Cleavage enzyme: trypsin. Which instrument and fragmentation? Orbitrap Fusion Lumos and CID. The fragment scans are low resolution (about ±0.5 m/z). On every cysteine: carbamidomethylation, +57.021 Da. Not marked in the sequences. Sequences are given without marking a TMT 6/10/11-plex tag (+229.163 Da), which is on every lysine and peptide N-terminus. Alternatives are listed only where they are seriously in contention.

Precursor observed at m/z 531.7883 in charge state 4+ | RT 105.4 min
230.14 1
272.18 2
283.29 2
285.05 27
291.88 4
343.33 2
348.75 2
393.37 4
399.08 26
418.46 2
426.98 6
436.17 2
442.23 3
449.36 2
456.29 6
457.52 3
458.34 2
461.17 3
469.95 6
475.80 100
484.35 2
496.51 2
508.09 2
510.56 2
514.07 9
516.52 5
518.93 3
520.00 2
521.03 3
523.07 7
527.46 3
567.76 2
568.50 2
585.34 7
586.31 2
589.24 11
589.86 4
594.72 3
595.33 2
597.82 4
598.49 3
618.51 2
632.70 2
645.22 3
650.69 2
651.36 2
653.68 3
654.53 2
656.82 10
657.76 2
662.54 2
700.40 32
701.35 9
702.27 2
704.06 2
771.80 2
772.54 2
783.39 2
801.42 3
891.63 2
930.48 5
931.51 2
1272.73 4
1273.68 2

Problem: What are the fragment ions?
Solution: 272.18: y2 | 597.82: y10(2+) | 399.08: y10(3+) | 662.54: y11(2+) | 475.80: y12(3+) | 514.07: y13(3+) | 343.33: b1 | 456.29: b2 | 585.34: b3 | 700.40: b4 | 801.42: b5 | 930.48: b6 | 1272.73: b9 | 586.31: b3 isotope | 701.35: b4 isotope | 931.51: b6 isotope | 1273.68: b9 isotope

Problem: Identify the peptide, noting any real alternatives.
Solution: LLEDTENLDRNPGRPR
Estimated probability: 0.99

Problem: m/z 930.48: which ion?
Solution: Ion: b6. m/z: 930.48. Corresponds to the first 6 residues (LLEDTE), charge 1+.

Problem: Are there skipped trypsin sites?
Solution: The number of missed sites is 1: after R10.

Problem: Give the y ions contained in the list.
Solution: y2, y10, y11, y12 and y13.